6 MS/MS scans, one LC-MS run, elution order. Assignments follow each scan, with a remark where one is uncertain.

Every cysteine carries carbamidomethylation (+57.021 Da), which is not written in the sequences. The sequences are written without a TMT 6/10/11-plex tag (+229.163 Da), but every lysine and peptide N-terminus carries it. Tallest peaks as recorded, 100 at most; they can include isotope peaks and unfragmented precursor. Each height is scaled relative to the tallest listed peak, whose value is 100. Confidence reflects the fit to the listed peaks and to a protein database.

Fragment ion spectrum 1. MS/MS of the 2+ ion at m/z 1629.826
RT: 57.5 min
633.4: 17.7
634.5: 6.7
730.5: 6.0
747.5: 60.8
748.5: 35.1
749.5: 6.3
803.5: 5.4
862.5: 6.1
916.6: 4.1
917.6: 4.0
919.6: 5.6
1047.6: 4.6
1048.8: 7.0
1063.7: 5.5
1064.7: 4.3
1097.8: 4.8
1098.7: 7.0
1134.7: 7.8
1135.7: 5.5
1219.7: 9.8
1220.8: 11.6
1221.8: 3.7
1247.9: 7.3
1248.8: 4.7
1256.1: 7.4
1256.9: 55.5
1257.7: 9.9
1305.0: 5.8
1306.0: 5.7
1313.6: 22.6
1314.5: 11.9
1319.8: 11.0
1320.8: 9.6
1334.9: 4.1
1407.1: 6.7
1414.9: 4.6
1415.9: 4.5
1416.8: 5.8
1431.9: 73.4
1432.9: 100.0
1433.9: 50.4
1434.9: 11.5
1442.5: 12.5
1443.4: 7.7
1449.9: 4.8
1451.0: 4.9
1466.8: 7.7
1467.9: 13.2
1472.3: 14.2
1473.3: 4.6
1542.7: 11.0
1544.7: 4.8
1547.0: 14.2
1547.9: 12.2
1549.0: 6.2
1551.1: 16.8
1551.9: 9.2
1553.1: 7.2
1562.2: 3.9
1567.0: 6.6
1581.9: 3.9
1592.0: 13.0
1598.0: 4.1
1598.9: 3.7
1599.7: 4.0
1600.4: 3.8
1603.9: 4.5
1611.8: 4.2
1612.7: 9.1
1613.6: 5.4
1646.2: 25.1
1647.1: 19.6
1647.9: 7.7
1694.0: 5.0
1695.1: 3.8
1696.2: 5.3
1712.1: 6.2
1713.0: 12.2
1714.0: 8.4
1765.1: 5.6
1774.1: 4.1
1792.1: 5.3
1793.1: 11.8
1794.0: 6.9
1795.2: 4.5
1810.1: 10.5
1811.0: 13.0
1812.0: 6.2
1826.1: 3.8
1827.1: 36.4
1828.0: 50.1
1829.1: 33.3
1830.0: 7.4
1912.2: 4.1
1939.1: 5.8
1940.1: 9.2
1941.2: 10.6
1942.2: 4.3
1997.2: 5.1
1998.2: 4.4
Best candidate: SGPFGQIFRPDN[Deamidated]FVFGQSGAGN[Deamidated]NWAK (tentative); else SGPFGQIFRPDNFVFGQSGAGN[Deamidated]NWAK selected as M+1 (doubtful); else SGPFGQIFRPDNFVFGQ[Deamidated]SGAGN[Deamidated]NWAK (doubtful); else SGPFGQIFRPDN[Deamidated]FVFGQSGAGNN[Deamidated]WAK (doubtful)
Assignments (first sequence): [(633.4, "y3"), (747.5, "y4"), (862.5, "y5"), (919.6, "y6"), (1047.6, "y8"), (1134.7, "y9"), (1319.8, "y11"), (1466.8, "y12"), (1713.0, "y14"), (1828.0, "y15"), (1098.7, "y18++"), (803.5, "b6"), (916.6, "b7"), (1063.7, "b8"), (1219.7, "b9"), (1431.9, "b11"), (1547.0, "b12"), (1694.0, "b13"), (1793.1, "b14"), (1940.1, "b15"), (1997.2, "b16"), (1256.9, "b22++"), (1442.5, "b25++"), (730.5, "y4-NH3"), (1449.9, "y12-NH3"), (1810.1, "y15-H2O"), (1811.0, "y15-NH3"), (1414.9, "b11-NH3"), (1912.2, "a15"), (634.5, "y3 13C"), (748.5, "y4 13C"), (1064.7, "b8 13C"), (1135.7, "y9 13C"), (1320.8, "y11 13C"), (1415.9, "b11-NH3 13C"), (1451.0, "y12-NH3 13C"), (1714.0, "y14 13C"), (1794.0, "b14 13C"), (1812.0, "y15-NH3 13C"), (1829.1, "y15 13C"), (1941.2, "b15 13C"), (1998.2, "b16 13C")]

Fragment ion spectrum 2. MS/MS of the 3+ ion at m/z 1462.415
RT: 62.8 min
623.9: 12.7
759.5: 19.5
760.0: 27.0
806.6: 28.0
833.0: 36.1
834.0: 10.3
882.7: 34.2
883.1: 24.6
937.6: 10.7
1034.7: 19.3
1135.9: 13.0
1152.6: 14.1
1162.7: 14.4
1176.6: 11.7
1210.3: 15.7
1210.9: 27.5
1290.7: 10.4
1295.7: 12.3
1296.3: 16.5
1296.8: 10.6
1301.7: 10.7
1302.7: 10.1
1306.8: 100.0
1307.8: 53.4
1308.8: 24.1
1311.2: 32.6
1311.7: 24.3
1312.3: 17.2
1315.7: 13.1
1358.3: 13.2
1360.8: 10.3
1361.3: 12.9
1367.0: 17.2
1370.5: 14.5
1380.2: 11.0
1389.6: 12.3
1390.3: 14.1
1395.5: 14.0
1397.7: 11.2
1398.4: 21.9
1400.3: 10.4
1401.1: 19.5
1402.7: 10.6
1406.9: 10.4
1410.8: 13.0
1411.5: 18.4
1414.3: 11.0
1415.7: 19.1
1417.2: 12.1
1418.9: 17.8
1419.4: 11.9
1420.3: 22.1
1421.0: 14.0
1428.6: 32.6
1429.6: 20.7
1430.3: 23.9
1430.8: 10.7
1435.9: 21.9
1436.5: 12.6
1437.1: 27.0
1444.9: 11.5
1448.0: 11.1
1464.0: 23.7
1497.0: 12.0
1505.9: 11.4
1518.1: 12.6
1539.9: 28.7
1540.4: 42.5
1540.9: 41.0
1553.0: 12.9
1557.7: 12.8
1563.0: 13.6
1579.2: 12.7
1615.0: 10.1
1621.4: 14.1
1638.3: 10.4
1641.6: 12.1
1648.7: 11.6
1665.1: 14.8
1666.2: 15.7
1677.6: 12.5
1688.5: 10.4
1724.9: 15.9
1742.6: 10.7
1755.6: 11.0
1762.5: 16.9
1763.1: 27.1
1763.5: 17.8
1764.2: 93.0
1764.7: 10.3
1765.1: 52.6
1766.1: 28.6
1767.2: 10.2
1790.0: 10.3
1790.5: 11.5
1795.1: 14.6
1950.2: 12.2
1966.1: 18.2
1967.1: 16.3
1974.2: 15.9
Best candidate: KIGYNPDTVAFVPISGWN[Deamidated]GDNMLEPSAN[Deamidated]MPWFK (leaning); else KIGYNPDTVAFVPISGWN[Deamidated]GDNMLEPSANMPWFK selected as M+1 (doubtful); else KIGYNPDTVAFVPISGWN[Deamidated]GDN[Deamidated]MLEPSANMPWFK (doubtful)
Assignments (first sequence): [(806.6, "y4"), (937.6, "y5"), (1210.9, "y8"), (1307.8, "y9"), (1795.1, "y13"), (1967.1, "y15"), (1311.2, "y21++"), (1361.3, "y22++"), (1518.1, "b10"), (1665.1, "b11"), (833.0, "b11++"), (1764.2, "b12"), (882.7, "b12++"), (1974.2, "b14"), (1210.3, "b18++"), (1296.3, "b20++"), (1539.9, "b24++"), (1790.5, "b29++"), (1034.7, "b5 or y6-H2O"), (1418.9, "b22++ or y10-H2O"), (1308.8, "y9 13C"), (1666.2, "b11 13C")]

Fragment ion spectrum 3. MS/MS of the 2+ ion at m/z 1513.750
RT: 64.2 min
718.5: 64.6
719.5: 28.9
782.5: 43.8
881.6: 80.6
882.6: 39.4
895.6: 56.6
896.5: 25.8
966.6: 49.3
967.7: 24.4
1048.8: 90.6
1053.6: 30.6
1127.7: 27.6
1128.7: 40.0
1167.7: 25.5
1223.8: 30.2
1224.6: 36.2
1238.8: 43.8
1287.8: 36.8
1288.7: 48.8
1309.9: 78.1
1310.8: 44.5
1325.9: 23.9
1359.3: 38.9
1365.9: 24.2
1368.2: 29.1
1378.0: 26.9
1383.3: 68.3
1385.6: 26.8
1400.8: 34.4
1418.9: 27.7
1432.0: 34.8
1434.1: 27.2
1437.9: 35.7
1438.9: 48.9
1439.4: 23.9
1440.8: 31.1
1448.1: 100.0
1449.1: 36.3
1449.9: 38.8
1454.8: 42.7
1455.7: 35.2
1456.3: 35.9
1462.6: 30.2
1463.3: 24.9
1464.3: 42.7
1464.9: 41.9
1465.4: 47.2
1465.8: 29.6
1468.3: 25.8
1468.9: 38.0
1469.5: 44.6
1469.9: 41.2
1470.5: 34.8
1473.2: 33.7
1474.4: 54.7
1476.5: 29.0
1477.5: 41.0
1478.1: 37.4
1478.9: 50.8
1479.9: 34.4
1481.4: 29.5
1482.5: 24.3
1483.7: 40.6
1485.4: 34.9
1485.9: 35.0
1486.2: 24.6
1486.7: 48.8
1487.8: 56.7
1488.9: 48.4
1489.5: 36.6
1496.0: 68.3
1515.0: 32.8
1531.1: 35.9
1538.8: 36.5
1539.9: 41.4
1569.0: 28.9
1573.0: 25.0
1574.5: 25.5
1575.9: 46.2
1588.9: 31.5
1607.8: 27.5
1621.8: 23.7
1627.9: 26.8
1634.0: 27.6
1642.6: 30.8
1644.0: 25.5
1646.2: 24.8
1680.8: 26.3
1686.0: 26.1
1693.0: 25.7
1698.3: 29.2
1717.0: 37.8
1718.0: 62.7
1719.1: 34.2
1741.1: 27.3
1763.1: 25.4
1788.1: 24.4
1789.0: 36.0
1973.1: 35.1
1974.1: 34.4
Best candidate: YFAGNLASGGAAGATSLCFVYPLDFAR selected as M+1 (leaning)
Assignments: [(718.5, "y6"), (881.6, "y7"), (1127.7, "y9"), (1287.8, "y10"), (1400.8, "y11"), (1487.8, "y12"), (1588.9, "y13"), (1717.0, "y15"), (1788.1, "y16"), (1973.1, "y19"), (782.5, "b5"), (895.6, "b6"), (966.6, "b7"), (1053.6, "b8"), (1167.7, "b10"), (1238.8, "b11"), (1309.9, "b12"), (1437.9, "b14"), (1538.8, "b15"), (1607.8, "b16-H2O"), (719.5, "y6 13C"), (882.6, "y7 13C"), (896.5, "b6 13C"), (967.7, "b7 13C"), (1310.8, "b12 13C"), (1488.9, "y12 13C"), (1539.9, "b15 13C"), (1974.1, "y19 13C")]

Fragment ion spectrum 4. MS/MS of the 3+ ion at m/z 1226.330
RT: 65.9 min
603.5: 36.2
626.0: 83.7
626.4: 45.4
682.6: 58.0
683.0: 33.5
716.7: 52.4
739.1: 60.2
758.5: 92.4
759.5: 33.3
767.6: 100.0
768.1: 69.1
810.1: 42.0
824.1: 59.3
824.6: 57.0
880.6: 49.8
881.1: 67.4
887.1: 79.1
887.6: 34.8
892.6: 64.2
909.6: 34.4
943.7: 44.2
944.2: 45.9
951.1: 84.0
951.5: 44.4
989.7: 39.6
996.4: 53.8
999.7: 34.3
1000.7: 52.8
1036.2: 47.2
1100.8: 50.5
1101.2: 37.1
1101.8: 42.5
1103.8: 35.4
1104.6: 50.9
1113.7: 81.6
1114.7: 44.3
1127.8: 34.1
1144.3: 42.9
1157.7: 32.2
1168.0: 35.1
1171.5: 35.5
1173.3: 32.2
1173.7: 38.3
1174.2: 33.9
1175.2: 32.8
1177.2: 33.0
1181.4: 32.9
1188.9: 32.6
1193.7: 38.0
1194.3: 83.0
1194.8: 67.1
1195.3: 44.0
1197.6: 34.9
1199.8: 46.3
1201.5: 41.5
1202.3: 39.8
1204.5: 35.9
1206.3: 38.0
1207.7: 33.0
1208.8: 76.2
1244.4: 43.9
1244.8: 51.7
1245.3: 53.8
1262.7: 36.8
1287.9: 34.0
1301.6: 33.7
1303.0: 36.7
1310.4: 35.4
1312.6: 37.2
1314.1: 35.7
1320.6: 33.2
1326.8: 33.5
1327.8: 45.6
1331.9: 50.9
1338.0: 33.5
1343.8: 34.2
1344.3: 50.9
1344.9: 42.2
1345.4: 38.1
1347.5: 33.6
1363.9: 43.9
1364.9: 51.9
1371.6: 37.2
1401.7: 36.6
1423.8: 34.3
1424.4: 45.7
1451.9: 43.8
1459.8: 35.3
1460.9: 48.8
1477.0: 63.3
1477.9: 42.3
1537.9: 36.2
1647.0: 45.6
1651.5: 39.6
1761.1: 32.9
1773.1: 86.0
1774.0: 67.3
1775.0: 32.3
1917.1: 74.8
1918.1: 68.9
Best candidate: HYLDQLN[Deamidated]HILGILGSPSQEDLNCIINLK (tentative); else HYLDQ[Deamidated]LNHILGILGSPSQEDLNCIINLK (doubtful); else HYLDQLNHILGILGSPSQEDLN[Deamidated]CIINLK (doubtful); else HYLDQLNHILGILGSPSQ[Deamidated]EDLNCIINLK (doubtful)
Assignments (first sequence): [(603.5, "y3"), (716.7, "y4"), (989.7, "y6"), (1103.8, "y7"), (1331.9, "y9"), (1460.9, "y10"), (1773.1, "y13"), (1917.1, "y15"), (1100.8, "y18++"), (758.5, "b4"), (999.7, "b6"), (1364.9, "b9"), (1761.1, "b13"), (909.6, "b14++"), (1173.7, "b19++"), (1287.9, "b21++"), (1344.9, "b22++"), (1537.9, "b25++"), (1651.5, "b27++"), (759.5, "b4 13C"), (1774.0, "y13 13C"), (1918.1, "y15 13C")]

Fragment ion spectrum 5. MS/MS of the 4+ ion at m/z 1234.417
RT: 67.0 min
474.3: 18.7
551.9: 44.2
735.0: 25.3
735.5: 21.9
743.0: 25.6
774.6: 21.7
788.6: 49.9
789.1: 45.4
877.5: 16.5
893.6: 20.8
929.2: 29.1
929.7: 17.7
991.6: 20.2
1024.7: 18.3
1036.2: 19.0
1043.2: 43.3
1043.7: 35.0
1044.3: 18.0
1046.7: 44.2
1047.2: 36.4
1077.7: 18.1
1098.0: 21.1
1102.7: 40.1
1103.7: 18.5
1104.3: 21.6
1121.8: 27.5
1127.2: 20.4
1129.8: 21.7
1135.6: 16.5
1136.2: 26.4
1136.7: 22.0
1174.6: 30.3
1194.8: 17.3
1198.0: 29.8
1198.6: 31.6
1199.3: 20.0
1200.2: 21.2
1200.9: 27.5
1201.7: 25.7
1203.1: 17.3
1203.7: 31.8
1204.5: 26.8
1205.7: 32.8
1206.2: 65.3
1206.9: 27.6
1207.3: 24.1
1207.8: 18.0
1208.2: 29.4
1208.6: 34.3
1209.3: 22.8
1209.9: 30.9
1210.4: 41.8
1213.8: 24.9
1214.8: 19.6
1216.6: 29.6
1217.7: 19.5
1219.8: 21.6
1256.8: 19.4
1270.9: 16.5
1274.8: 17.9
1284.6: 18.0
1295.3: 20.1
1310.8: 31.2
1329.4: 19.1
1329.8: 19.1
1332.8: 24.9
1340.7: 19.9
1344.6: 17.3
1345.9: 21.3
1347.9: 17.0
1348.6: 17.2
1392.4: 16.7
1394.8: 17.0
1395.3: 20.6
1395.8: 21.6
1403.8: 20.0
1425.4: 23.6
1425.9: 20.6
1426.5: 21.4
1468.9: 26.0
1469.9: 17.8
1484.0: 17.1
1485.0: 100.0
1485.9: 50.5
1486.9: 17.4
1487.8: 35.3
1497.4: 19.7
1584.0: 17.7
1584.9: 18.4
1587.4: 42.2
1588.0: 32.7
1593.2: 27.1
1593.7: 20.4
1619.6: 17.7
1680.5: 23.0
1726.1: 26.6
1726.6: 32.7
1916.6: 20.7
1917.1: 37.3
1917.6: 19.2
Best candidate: EDFELQLNKPLALDSVFSTSLWGGMLVPIGDKPSSIADR selected as M+1 (tentative); else EDFELQLN[Deamidated]KPLALDSVFSTSLWGGMLVPIGDKPSSIADR (doubtful)
Assignments (first sequence): [(1102.7, "y8"), (551.9, "y8++"), (1274.8, "y10"), (1485.0, "y12"), (743.0, "y12++"), (1584.0, "y13"), (1425.4, "y25++"), (991.6, "b6"), (788.6, "b9++"), (893.6, "b11++"), (929.2, "b12++"), (1043.2, "b14++"), (1136.2, "b16++"), (1403.8, "b21++"), (1619.6, "b25++"), (1916.6, "b31++"), (1587.4, "b38+++"), (1256.8, "y10-H2O"), (474.3, "y4 or b2"), (1103.7, "y8 13C"), (1485.9, "y12 13C"), (1584.9, "y13 13C")]

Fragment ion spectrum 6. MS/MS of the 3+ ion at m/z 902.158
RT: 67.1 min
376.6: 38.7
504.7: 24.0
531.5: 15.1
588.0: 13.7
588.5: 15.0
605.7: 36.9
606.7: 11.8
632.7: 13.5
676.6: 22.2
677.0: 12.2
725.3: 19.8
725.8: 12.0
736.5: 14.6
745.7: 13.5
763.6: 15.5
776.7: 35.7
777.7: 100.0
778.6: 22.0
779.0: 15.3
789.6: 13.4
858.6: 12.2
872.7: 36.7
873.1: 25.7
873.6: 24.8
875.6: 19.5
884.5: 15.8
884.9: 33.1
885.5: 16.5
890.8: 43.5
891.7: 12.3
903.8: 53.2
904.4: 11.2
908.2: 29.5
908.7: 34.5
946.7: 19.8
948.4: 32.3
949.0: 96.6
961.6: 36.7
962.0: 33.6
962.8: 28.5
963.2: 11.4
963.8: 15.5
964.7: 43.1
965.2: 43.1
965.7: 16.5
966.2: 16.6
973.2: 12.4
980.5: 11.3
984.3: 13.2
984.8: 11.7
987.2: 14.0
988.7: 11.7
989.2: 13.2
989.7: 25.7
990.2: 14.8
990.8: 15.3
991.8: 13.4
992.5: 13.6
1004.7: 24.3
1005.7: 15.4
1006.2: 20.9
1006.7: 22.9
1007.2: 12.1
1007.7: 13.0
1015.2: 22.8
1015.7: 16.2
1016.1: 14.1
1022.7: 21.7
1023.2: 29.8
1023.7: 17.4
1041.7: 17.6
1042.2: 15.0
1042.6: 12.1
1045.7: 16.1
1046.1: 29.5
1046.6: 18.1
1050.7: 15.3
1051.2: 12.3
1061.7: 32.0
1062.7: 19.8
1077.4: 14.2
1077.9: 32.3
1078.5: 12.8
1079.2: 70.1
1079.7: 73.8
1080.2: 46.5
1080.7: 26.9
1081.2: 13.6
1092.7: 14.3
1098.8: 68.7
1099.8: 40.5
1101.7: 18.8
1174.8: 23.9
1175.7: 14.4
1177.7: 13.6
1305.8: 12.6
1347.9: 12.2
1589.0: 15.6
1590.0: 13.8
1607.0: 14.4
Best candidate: DNFGIVEGLMTTVHAITATQK (confident)
Chemical formula: C114[13C]8H200N28[15N]2O36S
Assignments: [(376.6, "y1"), (504.7, "y2"), (605.7, "y3"), (676.6, "y4"), (777.7, "y5"), (890.8, "y6"), (961.6, "y7"), (1098.8, "y8"), (776.7, "b5"), (875.6, "b6"), (1004.7, "b7"), (1061.7, "b8"), (1174.8, "b9"), (1305.8, "b10"), (1607.0, "b13"), (872.7, "b14++"), (908.2, "b15++"), (964.7, "b16++"), (1015.2, "b17++"), (606.7, "y3 13C"), (778.6, "y5 13C"), (891.7, "y6 13C"), (1005.7, "b7 13C"), (1062.7, "b8 13C"), (1099.8, "y8 13C"), (1175.7, "b9 13C")]

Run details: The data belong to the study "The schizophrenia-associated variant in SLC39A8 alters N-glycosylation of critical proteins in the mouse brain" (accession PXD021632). Species: Mus musculus. The study asks whether the schizophrenia-associated A391T variant of the manganese transporter SLC39A8 changes protein N-glycosylation in the brain, using homozygous knock-in mice compared with wild type. Cortex N-glycopeptides from several mice were enriched, TMT-labelled, pooled and fractionated by high-pH reversed phase. These runs are fractions of one multiplexed pool. Conditions of this sample: material: cerebral cortex; time: adult; extract: N-glycopeptides (HILIC and multi-lectin enrichment, PNGase F deglycosylated); fraction: 15. The proteins had been digested by trypsin. Instrument = Orbitrap Fusion Lumos; fragmentation = CID. Expect fragment mass errors of up to 0.5 m/z.